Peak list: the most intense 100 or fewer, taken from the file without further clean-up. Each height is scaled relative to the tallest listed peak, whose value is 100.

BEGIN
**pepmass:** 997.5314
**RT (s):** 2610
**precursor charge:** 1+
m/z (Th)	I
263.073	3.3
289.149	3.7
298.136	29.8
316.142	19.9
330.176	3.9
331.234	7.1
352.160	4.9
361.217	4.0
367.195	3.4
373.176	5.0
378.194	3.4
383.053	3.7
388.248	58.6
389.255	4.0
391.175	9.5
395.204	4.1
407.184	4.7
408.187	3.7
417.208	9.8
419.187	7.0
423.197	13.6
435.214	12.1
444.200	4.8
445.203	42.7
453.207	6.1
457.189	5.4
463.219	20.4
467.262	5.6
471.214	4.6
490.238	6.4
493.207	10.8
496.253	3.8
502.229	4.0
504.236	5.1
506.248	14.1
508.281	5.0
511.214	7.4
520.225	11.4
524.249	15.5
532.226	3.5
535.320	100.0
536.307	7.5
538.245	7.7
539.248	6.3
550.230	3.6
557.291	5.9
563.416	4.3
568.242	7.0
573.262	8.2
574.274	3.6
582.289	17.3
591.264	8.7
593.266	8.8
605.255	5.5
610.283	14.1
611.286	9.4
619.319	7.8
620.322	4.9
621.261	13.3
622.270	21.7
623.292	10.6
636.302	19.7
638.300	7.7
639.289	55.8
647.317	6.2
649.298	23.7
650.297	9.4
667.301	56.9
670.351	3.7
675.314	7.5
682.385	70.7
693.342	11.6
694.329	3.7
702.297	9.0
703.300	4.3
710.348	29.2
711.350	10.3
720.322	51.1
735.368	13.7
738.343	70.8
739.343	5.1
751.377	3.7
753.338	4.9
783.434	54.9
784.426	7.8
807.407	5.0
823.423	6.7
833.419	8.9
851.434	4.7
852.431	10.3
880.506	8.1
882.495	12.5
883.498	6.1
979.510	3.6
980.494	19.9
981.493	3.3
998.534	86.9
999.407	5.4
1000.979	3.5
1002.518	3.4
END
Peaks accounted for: 331.234: y3; 388.248: y4; 535.320: y5; 682.385: y6; 783.434: y7; 882.495: y8; 316.142: b3; 463.219: b4; 610.283: b5; 667.301: b6; 738.343: b7; 851.434: b8; 445.203: b4-H2O; 649.298: b6-H2O; 720.322: b7-H2O; 833.419: b8-H2O; 435.214: a4; 582.289: a5; 710.348: a7; 823.423: a8; 979.510: parent-H2O; 980.494: parent-NH3; 352.160: FFG internal; 423.197: FFGA internal; 453.207: TFFG internal; 389.255: y4+i; 611.286: b5+i; 650.297: b6-H2O+i; 711.350: a7+i; 739.343: b7+i; 784.426: y7+i; 883.498: y8+i; 981.493: parent-NH3+i
Likeliest peptide: DVTFFGALK
ID confidence: 0.99
PTMs: none
Mass error: -3.9 ppm
Matched intensity: 56%
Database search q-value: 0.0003
Source protein: Tumor necrosis factor ligand superfamily member 13B (TNFSF13B, Q9Y275)
Protein positions: 275-283
Taxon: Homo sapiens
Measured neutral mass: 996.524 Da

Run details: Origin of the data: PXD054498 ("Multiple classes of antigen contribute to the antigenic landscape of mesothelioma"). This sample is of Homo sapiens origin. Sample details: material: pleural effusion cells; clinical group: epithelioid malignant pleural mesothelioma; extract: HLA class I peptides (W6/32 immunoprecipitation). Data were acquired on peptides that had not been treated with a protease. The data come from Bruker Daltonics timsTOF series.